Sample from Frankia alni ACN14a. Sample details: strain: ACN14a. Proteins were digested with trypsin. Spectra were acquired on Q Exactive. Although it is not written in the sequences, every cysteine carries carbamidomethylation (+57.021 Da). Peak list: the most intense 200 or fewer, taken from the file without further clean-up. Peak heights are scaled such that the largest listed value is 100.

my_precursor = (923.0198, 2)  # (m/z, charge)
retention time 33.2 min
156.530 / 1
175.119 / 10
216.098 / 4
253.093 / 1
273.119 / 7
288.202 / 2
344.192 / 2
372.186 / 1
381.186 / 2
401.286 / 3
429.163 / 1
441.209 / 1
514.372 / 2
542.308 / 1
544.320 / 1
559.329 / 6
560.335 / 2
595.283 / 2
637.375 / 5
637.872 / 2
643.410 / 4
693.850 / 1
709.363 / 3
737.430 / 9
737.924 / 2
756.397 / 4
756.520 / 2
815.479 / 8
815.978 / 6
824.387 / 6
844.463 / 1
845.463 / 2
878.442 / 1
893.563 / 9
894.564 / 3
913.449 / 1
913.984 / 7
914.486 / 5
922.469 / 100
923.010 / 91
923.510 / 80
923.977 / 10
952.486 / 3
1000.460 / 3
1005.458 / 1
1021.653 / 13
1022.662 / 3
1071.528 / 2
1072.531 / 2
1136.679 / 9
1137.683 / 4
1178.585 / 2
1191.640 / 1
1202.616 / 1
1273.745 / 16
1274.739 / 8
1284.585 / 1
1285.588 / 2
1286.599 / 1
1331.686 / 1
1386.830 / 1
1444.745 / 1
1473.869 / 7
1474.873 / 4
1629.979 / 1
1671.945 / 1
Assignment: SQGVSIHDKHIEIIIR
Probability correct: 99%
Modified residues: none
Elemental formula: C81H137N25O24
Calculated mass: 1844.0268 Da
Mass error: -1.0 ppm
Intensity explained: 33%
Bonds covered: 13 of 15
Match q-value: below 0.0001
Protein's organism: Frankia alni
Residues whose order the peaks leave open: S1-Q2, H10-I11
What each peak is: 175.119 y1 | 216.098 b2 | 253.093 internal HD | 273.119 b3 | 288.202 y2 | 344.192 a4 | 372.186 b4 | 381.186 internal HDK | 401.286 y3 | 441.209 b5-H2O | 514.372 y4 | 637.375 y10++ | 637.872 y10++ iso1 | 643.410 y5 | 709.363 b7 | 737.430 y12++ | 815.479 y14++ | 815.978 y14++ iso1 | 824.387 b8 | 893.563 y7 | 894.564 y7 iso1 | 952.486 b9 | 1021.653 y8 | 1022.662 y8 iso1 | 1071.528 b10-H2O | 1072.531 b10-NH3 | 1136.679 y9 | 1137.683 y9 iso1 | 1202.616 b11 | 1273.745 y10 | 1274.739 y10 iso1 | 1331.686 b12 | 1386.830 y11 | 1444.745 b13 | 1473.869 y12 | 1474.873 y12 iso1